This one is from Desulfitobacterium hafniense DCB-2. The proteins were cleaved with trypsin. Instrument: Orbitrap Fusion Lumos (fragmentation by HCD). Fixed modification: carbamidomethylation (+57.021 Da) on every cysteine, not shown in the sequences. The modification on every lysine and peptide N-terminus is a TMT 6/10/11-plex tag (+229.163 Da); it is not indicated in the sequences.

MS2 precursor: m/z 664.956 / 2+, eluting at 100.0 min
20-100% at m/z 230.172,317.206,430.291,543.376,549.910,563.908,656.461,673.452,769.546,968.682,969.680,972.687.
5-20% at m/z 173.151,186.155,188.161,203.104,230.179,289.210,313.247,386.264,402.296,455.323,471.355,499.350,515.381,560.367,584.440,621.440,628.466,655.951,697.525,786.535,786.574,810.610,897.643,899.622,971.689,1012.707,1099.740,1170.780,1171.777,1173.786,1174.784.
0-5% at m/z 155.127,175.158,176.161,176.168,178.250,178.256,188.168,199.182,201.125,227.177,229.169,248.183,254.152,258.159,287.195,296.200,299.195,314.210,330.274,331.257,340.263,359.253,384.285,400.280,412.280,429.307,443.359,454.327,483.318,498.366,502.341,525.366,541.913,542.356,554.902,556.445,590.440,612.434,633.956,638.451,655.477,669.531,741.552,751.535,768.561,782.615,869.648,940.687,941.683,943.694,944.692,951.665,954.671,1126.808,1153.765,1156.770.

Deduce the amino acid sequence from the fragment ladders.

Precursor m/z 664.956 at 2+ works out to 1327.897 Da neutral mass.

Start at 19.018 (water plus a proton) and follow the y series from the C-terminus:
y2 203.104: +184.086 = perhaps P + S (order unknown)
y3 560.367: +357.263 = K(+229.16)
y4 673.452: +113.085 = L/I
y5 786.535: +113.083 = L/I
y6 899.622: +113.087 = L/I
y7 1012.707: +113.085 = L/I
The gap from the last y ion to the whole peptide (MH+) is 316.20, which corresponds to S with the terminal +229.16

From a start of one proton (1.007), the b ions read from the N-terminal end:
b1 317.206: +316.199 = S with the terminal +229.16
b2 430.291: +113.085 = L/I
b3 543.376: +113.085 = L/I
b4 656.461: +113.085 = L/I
b5 769.546: +113.085 = L/I
b6 1126.808: +357.262 = K(+229.16)
Mass difference, last b ion to MH+ minus H2O: 184.09 = perhaps P + S (order unknown)

From these steps alone: SLLLLK<184.086>. L stands for leucine or isoleucine, which have the same mass.

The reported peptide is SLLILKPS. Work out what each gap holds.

The gap of 184.086 is PS, calculated 184.085.
Total: 1327.884 Da calculated, 1327.897 Da from the precursor.

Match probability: 0.99
Identified fragments: y_2 (203.10); y_3 (560.37); y_4 (673.45); y_5 (786.54); y_6 (899.62); y_7 (1012.71); b_1 (317.21); b_2 (430.29); b_3 (543.38); b_4 (656.46); b_5 (769.55); b_6 (1126.81); b_6^2+ (563.91); b_7^2+ (612.43); y_3-H2O (542.36); b_2-H2O (412.28); b_3-H2O (525.37); b_4-H2O (638.45); b_5-H2O (751.54); b_6-H2O^2+ (554.90); a_1 (289.21); a_2 (402.30); a_3 (515.38); a_4 (628.47); a_5 (741.55); prec-H2O^2+ (655.95); int LL-CO (199.18); int LL (227.18); int LLI (340.26); int LK-CO (443.36); int KP (455.32); int LK (471.36); int ILK (584.44); int LILK (697.53); cleaved tag (230.17)